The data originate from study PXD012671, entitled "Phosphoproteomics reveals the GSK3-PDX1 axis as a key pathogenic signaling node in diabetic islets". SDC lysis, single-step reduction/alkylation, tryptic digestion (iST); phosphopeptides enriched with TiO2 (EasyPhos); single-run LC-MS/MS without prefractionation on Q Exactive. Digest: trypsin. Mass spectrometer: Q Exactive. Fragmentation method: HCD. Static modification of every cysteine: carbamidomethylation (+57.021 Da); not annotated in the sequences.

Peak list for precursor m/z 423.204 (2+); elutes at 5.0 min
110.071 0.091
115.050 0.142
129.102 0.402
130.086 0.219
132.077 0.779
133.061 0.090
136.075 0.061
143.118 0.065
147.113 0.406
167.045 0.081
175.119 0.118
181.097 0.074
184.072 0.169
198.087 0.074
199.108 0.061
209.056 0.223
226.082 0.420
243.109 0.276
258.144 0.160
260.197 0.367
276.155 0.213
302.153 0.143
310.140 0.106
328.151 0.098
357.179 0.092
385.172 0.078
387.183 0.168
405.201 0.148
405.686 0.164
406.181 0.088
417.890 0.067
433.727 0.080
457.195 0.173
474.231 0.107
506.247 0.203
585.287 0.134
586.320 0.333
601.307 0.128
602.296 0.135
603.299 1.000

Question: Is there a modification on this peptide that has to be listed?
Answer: Modifications to report: none.

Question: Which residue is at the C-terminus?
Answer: Lysine, symbol K.

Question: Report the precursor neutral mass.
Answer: 844.393 Da [(m/z − 1.00728) × 2].

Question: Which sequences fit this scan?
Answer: NQPTEEK, probability 99%

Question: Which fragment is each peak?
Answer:
* 603.299 = y5
* 226.082 = b2-NH3
* 147.113 = y1
* 129.102 = y1-H2O
* 243.109 = b2
* 130.086 = y1-NH3
* 276.155 = y2
* 506.247 = y4
* 457.195 = internal PTEE
* 258.144 = y2-H2O
* 405.201 = y3
* 302.153 = y5++
* 585.287 = y5-H2O
* 310.140 = internal PTE-H2O
* 328.151 = internal PTE
* 357.179 = y6-H2O++
* 181.097 = internal PT-H2O
* 199.108 = internal PT

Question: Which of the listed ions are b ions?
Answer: b2.